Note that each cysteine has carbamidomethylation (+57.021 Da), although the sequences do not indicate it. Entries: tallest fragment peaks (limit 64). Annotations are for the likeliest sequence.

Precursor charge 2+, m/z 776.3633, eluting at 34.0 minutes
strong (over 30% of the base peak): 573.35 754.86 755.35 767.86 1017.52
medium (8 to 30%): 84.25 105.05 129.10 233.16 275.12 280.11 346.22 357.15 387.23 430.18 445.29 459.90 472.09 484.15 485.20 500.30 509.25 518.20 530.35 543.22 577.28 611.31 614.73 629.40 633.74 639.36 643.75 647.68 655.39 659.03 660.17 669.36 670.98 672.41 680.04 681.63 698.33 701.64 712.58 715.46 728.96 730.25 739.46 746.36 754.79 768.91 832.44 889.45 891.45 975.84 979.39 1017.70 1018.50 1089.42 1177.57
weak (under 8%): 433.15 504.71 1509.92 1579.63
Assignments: y2 (346.22) | SCQG internal (433.15) | y3 (445.29) | y5 (573.35) | y6-17 (655.39) | y6 (672.41) | y12(2+) (698.33) | precursor-17(2+) (767.86) | y7 (832.44) | y8 (889.45) | b9 (979.39) | y9 (1017.52) | b11-18 (1089.42) | y10 (1177.57)
Peptide call: VGMSCQGCVGAVK[Carbamyl]R (fairly high, 90%)
Modifications: carbamylation on K13; Precursor mass error: +0.3 ppm; Intensity explained: 26%; Bonds covered: 9 of 13; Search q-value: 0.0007; Source protein: Copper transport protein ATOX1 (L484_018316, W9QGD7); Precursor neutral mass: 1550.712 Da; Order not fixed by the main ion series: V1-G2, M3-S4, G10-A11, K13-R14

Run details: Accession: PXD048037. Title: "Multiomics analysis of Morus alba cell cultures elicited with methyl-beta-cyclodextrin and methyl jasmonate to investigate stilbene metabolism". Biological source: Morus alba. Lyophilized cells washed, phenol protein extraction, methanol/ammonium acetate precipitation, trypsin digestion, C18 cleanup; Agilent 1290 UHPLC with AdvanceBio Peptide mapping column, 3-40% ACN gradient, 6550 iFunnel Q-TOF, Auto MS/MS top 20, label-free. Recorded for this sample: material: suspension culture cells; extract: total protein, phenol extraction, tryptic digest. The proteins underwent trypsin digestion. The spectra come from 6550 iFunnel Q-TOF LC/MS, and fragmentation was by CID.